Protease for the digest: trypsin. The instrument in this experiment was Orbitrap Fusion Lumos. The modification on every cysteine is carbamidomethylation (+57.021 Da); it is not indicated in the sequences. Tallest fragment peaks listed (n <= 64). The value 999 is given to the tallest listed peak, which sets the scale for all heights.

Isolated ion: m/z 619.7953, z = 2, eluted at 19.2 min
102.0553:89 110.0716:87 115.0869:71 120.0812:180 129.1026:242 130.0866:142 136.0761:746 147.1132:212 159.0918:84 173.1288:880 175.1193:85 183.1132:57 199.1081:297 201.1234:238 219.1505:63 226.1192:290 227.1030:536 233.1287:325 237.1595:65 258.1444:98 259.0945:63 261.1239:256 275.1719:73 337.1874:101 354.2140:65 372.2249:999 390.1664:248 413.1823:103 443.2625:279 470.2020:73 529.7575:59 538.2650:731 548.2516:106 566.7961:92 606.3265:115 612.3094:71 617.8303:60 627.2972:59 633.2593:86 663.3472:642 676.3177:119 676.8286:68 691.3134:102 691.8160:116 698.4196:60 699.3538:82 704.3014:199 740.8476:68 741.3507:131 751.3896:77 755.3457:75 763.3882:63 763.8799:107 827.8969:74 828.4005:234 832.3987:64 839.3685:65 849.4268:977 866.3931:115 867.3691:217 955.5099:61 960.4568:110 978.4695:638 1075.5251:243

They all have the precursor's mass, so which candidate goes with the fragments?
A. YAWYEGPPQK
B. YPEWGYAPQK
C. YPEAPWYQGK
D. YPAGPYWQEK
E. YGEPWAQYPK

It is B, YPEWGYAPQK. Compare the matched b and y ions: 6 for A, 13 for B, 7 for C, 5 for D and 6 for E.

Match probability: 0.99
Peak assignments: 102.0553 -> imm E | 129.1026 -> y1-H2O | 130.0866 -> y1-NH3 | 136.0761 -> imm Y | 147.1132 -> y1 | 159.0918 -> imm W | 199.1081 -> int(PE-CO) | 226.1192 -> int(PQ) | 227.1030 -> int(PE) | 233.1287 -> a2 | 258.1444 -> y2-NH3 | 261.1239 -> b2 | 275.1719 -> y2 | 354.2140 -> y3-H2O | 372.2249 -> y3 | 390.1664 -> b3 | 413.1823 -> int(PEW) | 443.2625 -> y4 | 470.2020 -> int(PEWG) | 538.2650 -> y9^2+ | 606.3265 -> y5 | 663.3472 -> y6 | 704.3014 -> int(PEWGYA) | 832.3987 -> y7-NH3 | 839.3685 -> a7 | 849.4268 -> y7 | 867.3691 -> b7 | 960.4568 -> y8-H2O | 978.4695 -> y8 | 1075.5251 -> y9